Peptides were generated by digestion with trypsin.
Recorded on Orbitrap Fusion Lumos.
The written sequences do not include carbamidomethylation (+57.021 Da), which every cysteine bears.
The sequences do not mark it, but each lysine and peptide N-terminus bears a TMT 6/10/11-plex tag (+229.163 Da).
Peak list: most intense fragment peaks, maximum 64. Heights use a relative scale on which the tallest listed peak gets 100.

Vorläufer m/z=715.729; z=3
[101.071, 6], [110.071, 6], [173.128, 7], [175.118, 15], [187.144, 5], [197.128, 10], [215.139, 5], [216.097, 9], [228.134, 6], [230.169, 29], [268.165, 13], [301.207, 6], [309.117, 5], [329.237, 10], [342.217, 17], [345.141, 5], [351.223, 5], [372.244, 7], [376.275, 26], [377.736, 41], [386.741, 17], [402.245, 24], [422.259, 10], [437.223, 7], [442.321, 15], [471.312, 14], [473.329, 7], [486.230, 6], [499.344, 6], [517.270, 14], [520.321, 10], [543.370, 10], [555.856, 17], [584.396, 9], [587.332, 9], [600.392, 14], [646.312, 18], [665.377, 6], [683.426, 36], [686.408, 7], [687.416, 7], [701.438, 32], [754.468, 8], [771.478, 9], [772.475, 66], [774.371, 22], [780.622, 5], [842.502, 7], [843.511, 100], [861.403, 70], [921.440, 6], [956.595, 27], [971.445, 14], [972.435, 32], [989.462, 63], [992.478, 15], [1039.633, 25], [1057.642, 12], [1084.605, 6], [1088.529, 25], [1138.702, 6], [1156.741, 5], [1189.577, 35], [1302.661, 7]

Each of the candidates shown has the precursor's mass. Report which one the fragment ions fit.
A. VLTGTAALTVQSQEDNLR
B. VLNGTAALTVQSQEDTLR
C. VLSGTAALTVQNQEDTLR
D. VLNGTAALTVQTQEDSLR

VLTGTAALTVQSQEDNLR, listed as A. Per candidate, the matched b and y ions number 19 for A, 3 for B, 4 for C and 3 for D.

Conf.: 0.99
Labelled peaks:
ion	m/z
y1 +R	175.12
y3 +NL	402.25
y4 +D	517.27
y5 +E	646.31
y6 +Q	774.37
y7 +S	861.40
y8 +Q	989.46
y9 +V	1088.53
y10 +T	1189.58
y11 +L	1302.66
b1 +V	329.24
b2 +L	442.32
b3 +T	543.37
b4 +G	600.39
b5 +T	701.44
b6 +A	772.48
b7 +A	843.51
b8 +L	956.60
b9 +T	1057.64
y8-H2O	971.45
y8-NH3	972.44
y8-H2O++	486.23
b5-H2O	683.43
b6-H2O	754.47
b9-H2O	1039.63
b10-H2O	1138.70
LT-CO internal	187.14
LT-H2O internal	197.13
LT internal	215.14
QS internal	216.10
VQ internal	228.13
SQE internal	345.14
Imm-Q	101.07
tag ion	230.17